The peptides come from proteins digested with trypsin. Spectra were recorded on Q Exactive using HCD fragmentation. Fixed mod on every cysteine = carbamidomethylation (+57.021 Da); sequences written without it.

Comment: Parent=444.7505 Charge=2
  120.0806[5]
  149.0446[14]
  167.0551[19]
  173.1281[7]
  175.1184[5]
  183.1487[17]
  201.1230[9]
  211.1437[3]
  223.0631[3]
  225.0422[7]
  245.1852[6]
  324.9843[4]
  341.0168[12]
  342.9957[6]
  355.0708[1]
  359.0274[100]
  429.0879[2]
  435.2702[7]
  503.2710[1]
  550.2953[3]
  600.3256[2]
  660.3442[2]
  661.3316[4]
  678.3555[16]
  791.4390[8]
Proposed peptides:
- PIQDFIR (0.99)
Modified residues: none | Molecular formula: C41H65N11O11 | Explained intensity: 27% | Backbone bonds with an ion: 5 of 6 | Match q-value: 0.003 | Order not shown by the fragments: F5-I6
Assigned peaks: immonium F (120.0806); y1 (175.1184); a2 (183.1487); b2 (211.1437); y3 (435.2702); y4 (550.2953); y5-18 (660.3442); y5-17 (661.3316); y5 (678.3555); y6 (791.4390)